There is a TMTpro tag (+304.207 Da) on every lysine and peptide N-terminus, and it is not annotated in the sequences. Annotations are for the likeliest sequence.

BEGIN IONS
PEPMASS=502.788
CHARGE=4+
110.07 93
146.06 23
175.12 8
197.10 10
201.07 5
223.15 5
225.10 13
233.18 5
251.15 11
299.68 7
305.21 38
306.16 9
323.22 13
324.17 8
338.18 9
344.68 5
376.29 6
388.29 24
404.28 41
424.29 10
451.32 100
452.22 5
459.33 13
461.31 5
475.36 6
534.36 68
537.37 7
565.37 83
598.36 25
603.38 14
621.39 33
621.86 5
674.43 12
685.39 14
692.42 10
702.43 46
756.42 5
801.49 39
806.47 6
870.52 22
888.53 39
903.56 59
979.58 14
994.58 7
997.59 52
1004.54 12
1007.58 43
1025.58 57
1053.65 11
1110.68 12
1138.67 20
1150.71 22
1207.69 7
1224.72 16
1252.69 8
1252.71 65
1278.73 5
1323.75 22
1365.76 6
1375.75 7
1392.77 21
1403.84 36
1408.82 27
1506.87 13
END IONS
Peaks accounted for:
ion	m/z
immonium H	110.07
int. SH-28	197.10
int. IH-28	223.15
int. SH	225.10
int. IH	251.15
y2^2+	299.68
tag ion	305.21
int. HVS-18	306.16
int. HVS	324.17
int. SHL	338.18
a1	424.29
y1	451.32
int. SHLN	452.22
y2-64	534.36
a2	537.37
b2	565.37
y2	598.36
y3-64	621.39
a3	674.43
y3	685.39
y4-64	692.42
b3	702.43
y4	756.42
b4	801.49
y5-64	806.47
b5-18	870.52
b5	888.53
a6	997.59
b6-18	1007.58
b6	1025.58
a7	1110.68
b7	1138.67
a8	1224.72
b8	1252.71
b9	1323.75
b10-18	1392.77
Peptide candidates:
- FIHVSHLNASM(ox)K | 0.99
Theoretical neutral mass: 2007.1221 Da; Share of listed intensity explained: 72%; Source protein: NADH dehydrogenase [ubiquinone] 1 alpha subcomplex subunit 9, mitochondrial (Ndufa9, Q9DC69); Taxon: Mus musculus; Order taken from the database: F1-I2

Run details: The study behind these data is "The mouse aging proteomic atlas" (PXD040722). The analysed material came from Mus musculus. Sample conditions: strain: C57BL/6J; genotype: wild type; mixed in run: ages 6, 15, 24 and 30 months. Digested with trypsin. Instrument = Orbitrap Fusion Lumos.